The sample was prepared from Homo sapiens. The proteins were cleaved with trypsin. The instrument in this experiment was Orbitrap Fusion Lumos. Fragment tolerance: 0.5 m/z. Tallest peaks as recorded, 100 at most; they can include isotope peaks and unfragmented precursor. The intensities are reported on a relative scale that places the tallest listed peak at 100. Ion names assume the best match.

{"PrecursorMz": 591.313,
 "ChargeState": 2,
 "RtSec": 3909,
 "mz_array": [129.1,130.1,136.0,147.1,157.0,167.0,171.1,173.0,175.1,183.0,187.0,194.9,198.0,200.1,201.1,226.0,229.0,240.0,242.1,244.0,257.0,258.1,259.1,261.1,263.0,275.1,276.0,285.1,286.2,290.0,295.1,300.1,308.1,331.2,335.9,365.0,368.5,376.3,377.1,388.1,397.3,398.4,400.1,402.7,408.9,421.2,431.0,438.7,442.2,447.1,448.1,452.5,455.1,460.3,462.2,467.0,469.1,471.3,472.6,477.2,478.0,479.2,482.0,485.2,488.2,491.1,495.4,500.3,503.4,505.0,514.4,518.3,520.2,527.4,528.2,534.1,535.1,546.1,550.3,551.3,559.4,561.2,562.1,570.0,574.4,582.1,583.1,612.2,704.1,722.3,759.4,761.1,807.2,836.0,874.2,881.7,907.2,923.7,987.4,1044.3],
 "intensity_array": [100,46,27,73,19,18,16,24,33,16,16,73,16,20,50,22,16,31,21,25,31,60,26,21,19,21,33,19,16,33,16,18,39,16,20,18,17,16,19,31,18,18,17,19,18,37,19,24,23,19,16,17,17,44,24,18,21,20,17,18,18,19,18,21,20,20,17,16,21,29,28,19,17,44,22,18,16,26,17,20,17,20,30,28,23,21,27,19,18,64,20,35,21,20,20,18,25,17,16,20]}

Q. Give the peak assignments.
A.
- 147.1: y1 +K
- 276.0: y2 +E
- 460.3: y4 +LA
- 987.4: y9
- 194.9: b2 +HG
- 308.1: b3 +L
- 421.2: b4 +I
- 722.3: b7 +GED
- 129.1: y1-H2O
- 258.1: y2-H2O
- 442.2: y4-H2O
- 290.0: b3-H2O
- 167.0: a2

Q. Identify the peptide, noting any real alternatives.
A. HGLIGEDLAEK, near certain, 99%